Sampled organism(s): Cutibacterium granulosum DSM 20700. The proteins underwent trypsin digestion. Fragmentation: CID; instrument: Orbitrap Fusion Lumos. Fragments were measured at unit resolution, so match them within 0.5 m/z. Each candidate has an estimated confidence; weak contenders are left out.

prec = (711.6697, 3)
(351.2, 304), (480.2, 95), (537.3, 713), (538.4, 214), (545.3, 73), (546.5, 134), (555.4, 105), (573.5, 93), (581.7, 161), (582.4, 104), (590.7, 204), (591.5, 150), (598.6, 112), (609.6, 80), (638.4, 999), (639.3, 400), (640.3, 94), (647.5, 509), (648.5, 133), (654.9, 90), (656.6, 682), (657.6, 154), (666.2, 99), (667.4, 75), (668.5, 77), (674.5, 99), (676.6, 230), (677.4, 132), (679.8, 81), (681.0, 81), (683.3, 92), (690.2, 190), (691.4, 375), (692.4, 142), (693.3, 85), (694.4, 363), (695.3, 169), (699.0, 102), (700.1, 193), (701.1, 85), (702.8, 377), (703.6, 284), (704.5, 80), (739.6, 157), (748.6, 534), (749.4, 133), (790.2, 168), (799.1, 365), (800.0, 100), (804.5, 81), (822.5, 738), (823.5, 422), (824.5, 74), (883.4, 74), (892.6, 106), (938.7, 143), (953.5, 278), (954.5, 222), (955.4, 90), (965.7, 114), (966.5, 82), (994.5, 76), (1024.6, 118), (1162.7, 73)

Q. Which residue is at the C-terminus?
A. It is lysine (K).

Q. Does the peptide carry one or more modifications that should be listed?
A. None.

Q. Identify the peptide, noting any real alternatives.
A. EKNEGHGVEEAMIATGEFGK
Chance of being right: 99%

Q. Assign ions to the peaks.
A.
- y3, 351.2
- y4, 480.2
- y5, 537.3
- y6, 638.4
- y8, 822.5
- y9, 953.5
- y10, 1024.6
- y13^2, 691.4
- y16^3, 545.3
- y18^2, 938.7
- b10^2, 555.4
- b12^2, 656.6
- b14^2, 748.6
- b15^2, 799.1
- b18^2, 965.7
- y8-H2O, 804.5
- b11-H2O, 1162.7
- b12-H2O^2, 647.5
- b14-H2O^2, 739.6
- y5+i, 538.4
- y6+i, 639.3
- y8+i, 823.5

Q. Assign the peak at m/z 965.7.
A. m/z 965.7 represents b18^2, namely the first 18 residues (EKNEGHGVEEAMIATGEF), charge 2+.